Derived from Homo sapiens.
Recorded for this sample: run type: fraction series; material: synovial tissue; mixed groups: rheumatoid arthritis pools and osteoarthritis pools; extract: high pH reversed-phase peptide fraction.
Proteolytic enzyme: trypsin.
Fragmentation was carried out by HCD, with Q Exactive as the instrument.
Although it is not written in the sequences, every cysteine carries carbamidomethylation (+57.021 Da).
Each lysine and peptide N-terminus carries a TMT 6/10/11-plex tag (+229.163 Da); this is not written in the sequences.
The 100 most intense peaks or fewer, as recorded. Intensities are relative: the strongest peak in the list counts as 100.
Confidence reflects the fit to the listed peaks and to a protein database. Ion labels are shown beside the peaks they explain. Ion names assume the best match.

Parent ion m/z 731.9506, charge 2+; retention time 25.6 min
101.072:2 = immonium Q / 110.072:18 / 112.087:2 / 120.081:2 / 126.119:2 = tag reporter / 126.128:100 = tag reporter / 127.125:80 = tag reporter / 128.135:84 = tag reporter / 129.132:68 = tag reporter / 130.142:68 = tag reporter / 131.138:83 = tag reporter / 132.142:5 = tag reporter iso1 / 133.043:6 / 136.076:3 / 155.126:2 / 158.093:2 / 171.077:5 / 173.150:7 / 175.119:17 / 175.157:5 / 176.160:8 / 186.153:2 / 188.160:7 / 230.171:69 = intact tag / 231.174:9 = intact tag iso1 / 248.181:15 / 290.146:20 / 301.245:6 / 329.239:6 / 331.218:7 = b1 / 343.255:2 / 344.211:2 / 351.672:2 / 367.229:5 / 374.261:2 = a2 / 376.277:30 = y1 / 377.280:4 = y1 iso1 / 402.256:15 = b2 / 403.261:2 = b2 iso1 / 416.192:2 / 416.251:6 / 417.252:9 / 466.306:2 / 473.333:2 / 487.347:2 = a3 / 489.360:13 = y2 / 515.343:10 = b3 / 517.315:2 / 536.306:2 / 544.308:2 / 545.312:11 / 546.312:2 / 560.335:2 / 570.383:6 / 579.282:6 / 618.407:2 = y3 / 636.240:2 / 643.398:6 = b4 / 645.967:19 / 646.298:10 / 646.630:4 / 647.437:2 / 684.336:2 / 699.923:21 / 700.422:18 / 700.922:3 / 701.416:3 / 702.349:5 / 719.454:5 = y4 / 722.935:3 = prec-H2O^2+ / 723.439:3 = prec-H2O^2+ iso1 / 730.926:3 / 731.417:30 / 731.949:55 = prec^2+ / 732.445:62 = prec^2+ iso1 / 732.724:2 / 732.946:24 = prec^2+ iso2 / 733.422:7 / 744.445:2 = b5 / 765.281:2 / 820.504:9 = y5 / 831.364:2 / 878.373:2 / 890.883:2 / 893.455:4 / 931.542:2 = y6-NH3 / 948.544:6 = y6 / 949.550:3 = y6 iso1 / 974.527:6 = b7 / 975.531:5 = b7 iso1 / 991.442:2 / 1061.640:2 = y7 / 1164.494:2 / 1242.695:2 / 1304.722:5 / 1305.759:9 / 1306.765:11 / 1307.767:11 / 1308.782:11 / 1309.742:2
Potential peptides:
* TAIQTTEIK (confident)
Matched intensity: 68% | Cleavages seen: 8 of 8 | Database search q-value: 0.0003 | Measured neutral mass: 1461.887 Da